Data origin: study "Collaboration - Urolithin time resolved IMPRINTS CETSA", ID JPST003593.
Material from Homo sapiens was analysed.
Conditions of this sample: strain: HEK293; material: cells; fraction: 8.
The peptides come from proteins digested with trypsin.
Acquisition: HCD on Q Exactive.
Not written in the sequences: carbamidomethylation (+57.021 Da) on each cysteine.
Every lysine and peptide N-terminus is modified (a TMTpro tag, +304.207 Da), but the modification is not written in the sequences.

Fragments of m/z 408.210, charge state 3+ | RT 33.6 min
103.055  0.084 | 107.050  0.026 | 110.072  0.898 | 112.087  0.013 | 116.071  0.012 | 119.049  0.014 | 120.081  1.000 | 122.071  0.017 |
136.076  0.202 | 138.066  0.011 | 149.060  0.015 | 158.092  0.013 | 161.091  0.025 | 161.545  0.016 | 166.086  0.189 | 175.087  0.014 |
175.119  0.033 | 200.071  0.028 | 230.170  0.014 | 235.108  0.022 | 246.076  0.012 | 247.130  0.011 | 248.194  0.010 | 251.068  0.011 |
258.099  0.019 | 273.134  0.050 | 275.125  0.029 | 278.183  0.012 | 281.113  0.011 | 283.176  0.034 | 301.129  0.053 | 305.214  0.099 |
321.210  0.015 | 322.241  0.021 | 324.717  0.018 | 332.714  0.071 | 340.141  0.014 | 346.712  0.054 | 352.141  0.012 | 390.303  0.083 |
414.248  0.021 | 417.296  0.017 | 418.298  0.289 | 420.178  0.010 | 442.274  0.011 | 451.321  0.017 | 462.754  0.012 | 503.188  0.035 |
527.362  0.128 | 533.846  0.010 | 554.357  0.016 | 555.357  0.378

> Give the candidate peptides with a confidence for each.
LHHYSDF
Estimated confidence: 90%

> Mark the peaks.
110.072	H immonium
120.081	F immonium
136.076	Y immonium
166.086	y1+
247.130	int. HH-CO
273.134	int. HY-CO
275.125	int. HH
278.183	b2++
281.113	y2+
301.129	int. HY
305.214	cleaved tag
346.712	b3++
390.303	a1+
418.298	b1+
462.754	b5-H2O++
503.188	int. HYSD
527.362	a2+
555.357	b2+

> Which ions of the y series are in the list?
y1 and y2.

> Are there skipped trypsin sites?
Missed sites: 0.